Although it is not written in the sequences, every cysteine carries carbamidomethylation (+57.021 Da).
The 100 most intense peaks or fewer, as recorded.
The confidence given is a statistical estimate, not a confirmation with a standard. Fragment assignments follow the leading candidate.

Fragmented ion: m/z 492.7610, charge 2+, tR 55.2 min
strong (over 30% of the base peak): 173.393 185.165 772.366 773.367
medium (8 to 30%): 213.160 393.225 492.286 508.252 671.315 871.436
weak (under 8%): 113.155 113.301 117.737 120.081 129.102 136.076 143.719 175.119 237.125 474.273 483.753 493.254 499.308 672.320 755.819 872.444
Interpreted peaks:
120.081,F immonium
136.076,Y immonium
175.119,y1
185.165,a2
213.160,b2
393.225,y3
483.753,precursor-H2O^2
508.252,y4
671.315,y5
672.320,y5+i
772.366,y6
773.367,y6+i
871.436,y7
872.444,y7+i
Call: IVTYDFAR
Confidence in the match: very strong, 99%
Mods: none
Calculated monoisotopic mass: 983.5076 Da
Precursor error: -0.2 ppm
Share of listed intensity explained: 73%
Bond coverage: 6 of 7
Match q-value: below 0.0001
Species: Ferrimicrobium acidiphilum
Precursor neutral mass: 983.507 Da
Order not shown by the fragments: F6-A7

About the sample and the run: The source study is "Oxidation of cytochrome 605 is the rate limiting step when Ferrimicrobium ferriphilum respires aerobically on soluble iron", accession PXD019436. Sample organism: Ferrimicrobium acidiphilum DSM 19497. Digested with trypsin. These are HCD spectra acquired on Orbitrap Fusion.